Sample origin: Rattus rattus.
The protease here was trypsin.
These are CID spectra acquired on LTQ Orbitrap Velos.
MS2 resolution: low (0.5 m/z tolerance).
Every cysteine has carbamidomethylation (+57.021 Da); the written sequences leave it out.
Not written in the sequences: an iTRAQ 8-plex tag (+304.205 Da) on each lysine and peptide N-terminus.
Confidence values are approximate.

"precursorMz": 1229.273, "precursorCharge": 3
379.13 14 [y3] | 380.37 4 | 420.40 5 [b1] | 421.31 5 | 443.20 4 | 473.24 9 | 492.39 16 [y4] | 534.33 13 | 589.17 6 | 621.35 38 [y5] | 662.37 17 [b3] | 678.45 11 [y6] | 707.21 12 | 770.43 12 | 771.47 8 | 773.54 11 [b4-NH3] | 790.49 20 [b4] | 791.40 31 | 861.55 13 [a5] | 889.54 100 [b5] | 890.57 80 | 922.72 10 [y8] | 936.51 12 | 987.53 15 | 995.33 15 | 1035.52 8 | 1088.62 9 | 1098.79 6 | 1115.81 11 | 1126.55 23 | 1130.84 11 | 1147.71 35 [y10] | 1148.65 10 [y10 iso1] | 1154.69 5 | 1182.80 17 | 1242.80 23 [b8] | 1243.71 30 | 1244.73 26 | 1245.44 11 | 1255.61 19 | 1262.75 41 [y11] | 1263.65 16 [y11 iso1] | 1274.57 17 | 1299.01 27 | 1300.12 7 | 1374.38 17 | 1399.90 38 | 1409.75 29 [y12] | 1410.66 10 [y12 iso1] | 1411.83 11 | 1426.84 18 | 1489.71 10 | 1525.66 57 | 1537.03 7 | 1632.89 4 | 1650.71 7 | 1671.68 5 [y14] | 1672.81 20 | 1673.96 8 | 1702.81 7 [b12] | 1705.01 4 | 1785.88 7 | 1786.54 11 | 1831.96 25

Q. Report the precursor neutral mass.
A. Neutral mass: 3684.797 Da; formula: (m/z − 1.00728) × 3.

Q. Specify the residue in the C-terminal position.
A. The residue is arginine (R).

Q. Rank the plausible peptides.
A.
1) DIEQVPQQPTYVQALFDFDPQEDGELGFR (confidence 99%)

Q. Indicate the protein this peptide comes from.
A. Growth factor receptor-bound protein 2 (Grb2, P62994, Rattus norvegicus), residues 150 to 178.

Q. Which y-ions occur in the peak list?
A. y3, y4, y5, y6, y8, y10, y11, y12 and y14.

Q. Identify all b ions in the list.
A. b1, b3, b4, b5, b8 and b12.

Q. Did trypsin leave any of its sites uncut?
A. Zero missed sites.